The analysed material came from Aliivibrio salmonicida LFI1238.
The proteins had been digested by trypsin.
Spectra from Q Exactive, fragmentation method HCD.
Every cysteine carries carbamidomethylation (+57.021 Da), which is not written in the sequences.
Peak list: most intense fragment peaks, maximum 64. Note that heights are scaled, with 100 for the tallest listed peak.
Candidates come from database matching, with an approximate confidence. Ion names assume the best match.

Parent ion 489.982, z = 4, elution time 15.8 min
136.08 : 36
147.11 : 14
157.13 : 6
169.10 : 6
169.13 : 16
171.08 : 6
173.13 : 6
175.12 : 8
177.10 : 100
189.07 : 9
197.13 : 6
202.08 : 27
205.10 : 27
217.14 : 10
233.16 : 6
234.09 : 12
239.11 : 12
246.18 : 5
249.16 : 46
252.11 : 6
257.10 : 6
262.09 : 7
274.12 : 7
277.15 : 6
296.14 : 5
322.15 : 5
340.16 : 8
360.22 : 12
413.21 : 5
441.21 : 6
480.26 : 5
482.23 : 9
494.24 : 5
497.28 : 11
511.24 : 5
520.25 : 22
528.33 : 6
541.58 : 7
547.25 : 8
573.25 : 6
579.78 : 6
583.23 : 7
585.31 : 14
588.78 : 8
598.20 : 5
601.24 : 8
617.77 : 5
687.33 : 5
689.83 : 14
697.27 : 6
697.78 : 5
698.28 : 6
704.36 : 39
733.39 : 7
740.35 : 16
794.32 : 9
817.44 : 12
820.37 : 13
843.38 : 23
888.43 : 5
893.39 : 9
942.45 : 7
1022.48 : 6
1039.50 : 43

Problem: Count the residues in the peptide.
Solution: 17 amino acid residues.

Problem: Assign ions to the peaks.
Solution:
y1 +K 147.11
y2 +V 246.18
y3 +N 360.22
y4 +H 497.28
y7 +GCE 843.38
y8 +V 942.45
y9 +P 1039.50
y9++ 520.25
y10++ +H 588.78
y12++ +TT 689.83
y13++ +T 740.35
y14++ +C 820.37
y14+++ 547.25
b2 +GF 205.10
y4-NH3 480.26
y9-NH3 1022.48
y9-H2O++ 511.24
y10-H2O++ 579.78
a2 177.10
int(PV-CO) 169.13
int(PV) 197.13
int(CT-CO) 234.09
int(TH) 239.11
int(HN) 252.11
int(CT) 262.09
int(IC) 274.12
int(TTH-H2O) 322.15
int(TTH) 340.16
int(TTTH) 441.21

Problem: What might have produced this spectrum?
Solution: GFICTTTHPVGCEHNVK (confidence 99%)

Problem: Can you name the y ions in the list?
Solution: y1, y2, y3, y4, y7, y8, y9, y10, y12, y13 and y14.

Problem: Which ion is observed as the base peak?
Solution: The m/z 177.10 peak is a2, meaning the first 2 residues (GF), charge 1+, minus CO.